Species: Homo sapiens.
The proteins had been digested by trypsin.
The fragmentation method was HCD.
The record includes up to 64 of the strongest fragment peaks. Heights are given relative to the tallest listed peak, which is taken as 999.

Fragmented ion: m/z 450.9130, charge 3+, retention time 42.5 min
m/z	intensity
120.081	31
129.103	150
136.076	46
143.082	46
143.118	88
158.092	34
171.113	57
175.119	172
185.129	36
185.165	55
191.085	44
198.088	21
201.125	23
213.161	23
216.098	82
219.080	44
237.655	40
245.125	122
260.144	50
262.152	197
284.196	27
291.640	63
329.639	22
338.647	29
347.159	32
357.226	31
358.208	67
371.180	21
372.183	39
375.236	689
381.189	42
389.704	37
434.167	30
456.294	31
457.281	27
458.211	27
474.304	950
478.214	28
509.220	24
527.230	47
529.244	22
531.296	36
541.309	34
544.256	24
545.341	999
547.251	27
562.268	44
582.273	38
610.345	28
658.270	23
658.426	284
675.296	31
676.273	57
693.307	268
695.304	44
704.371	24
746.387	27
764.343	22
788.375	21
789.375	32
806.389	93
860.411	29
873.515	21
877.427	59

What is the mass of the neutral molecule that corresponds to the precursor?
Mass (neutral) 1349.717 Da, computed as (m/z − 1.00728) × 3.

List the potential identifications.
MKSMSQLAVLSR
Chance of being right: 0.99

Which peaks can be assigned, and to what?
y5	545.34
y4	474.30
y3	375.24
y6	658.43
b6	693.31
y2	262.15
y1	175.12
y2-NH3	245.13
b7	806.39
internal-AV-CO	143.12
internal-SQ	216.10
y3-NH3	358.21
b8	877.43
internal-AV	171.11
internal-VL-CO	185.17
b2	260.14
internal-SM-CO	191.09
internal-SM	219.08
y4^2+	237.66
internal-LA	185.13
y1-NH3	158.09
b6^2+	347.16
b6-H2O	675.30
y3-H2O	357.23
y4-H2O	456.29
b6-NH3^2+	338.65
y11^2+	610.35
b4	478.21
internal-LAV	284.20
y4-NH3	457.28
internal-LS	201.13
internal-VL	213.16
y8	873.52
b7-H2O	788.38
internal-SQ-H2O	198.09

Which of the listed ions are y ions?
y1, y2, y3, y4, y5, y6, y8 and y11.

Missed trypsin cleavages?
Cleavage did not occur after K2; the total is 1.

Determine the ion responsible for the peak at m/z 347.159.
The peak at m/z 347.159 is assigned to b6^2+, which represents the first 6 residues (MKSMSQ), charge 2+.